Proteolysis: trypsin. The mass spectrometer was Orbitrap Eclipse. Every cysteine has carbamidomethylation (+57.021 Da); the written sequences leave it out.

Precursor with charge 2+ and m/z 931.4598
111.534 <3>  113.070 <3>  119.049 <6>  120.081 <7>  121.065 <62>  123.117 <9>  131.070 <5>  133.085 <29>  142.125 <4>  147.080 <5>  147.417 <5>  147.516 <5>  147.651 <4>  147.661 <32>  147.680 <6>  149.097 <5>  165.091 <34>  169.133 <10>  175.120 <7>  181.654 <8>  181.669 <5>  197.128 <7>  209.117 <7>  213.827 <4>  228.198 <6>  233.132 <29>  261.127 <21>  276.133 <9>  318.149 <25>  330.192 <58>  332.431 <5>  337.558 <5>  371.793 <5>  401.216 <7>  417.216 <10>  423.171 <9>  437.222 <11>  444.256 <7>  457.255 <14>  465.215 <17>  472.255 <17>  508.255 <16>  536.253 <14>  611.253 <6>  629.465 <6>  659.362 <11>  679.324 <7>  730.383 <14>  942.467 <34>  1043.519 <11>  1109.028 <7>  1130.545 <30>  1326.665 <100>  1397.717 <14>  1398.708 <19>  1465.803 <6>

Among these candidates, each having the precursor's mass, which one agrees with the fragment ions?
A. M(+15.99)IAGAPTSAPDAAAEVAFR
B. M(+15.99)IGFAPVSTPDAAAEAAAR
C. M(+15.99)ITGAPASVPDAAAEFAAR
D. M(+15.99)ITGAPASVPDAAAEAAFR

M(+15.99)IGFAPVSTPDAAAEAAAR, labeled B.

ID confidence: 0.99
Interpreted peaks: 120.08 -> immonium F, 175.12 -> y1, 197.13 -> b2-CH4SO, 233.13 -> a2, 261.13 -> b2, 276.13 -> internal-GFA, 318.15 -> b3, 401.22 -> b4-CH4SO, 437.22 -> a4, 465.22 -> b4, 472.26 -> b5-CH4SO, 536.25 -> b5, 730.38 -> y8, 942.47 -> y10, 1043.52 -> y11, 1130.55 -> y12, 1326.67 -> y14, 1397.72 -> y15